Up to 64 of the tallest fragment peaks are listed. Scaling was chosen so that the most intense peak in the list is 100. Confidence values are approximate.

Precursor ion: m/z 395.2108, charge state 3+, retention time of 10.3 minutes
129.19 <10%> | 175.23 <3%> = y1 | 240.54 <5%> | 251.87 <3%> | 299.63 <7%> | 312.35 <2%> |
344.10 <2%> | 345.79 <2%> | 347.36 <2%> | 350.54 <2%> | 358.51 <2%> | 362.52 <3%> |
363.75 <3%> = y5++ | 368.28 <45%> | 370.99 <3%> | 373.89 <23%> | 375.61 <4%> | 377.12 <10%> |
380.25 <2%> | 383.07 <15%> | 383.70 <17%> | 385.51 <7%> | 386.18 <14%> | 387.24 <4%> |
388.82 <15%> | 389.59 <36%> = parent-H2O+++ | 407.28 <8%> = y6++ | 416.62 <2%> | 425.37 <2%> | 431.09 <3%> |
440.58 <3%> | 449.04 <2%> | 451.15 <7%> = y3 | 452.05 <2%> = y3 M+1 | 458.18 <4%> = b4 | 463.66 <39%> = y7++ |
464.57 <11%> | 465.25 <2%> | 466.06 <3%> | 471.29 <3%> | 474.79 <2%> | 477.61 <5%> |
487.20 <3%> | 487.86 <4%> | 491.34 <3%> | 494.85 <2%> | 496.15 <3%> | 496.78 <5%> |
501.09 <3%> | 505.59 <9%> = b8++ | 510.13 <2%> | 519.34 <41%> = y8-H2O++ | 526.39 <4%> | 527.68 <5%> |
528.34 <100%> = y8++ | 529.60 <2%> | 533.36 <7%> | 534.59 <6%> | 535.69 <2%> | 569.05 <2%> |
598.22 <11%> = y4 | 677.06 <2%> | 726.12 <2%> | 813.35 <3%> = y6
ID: KEISKFM(ox)ER
Confidence in the match: confident
PTMs: oxidation on M7
Intensity explained: 47%
Backbone bonds with an ion: 7 of 8
Taxon: Trichococcus patagoniensis
Precursor neutral mass: 1182.611 Da
Order not shown by the fragments: M7-E8

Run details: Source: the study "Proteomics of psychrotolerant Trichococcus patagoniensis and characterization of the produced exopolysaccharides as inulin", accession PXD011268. Sample from Trichococcus patagoniensis. Experimental condition: strain: DSM 18806T; material: cells; treatment: growth at 30 °C; extract: French press lysate, in-gel tryptic digest; fraction: gel slice b. The digest was prepared with trypsin. Spectra were recorded on LTQ Orbitrap using CID fragmentation. MS2 resolution: low (0.5 m/z tolerance).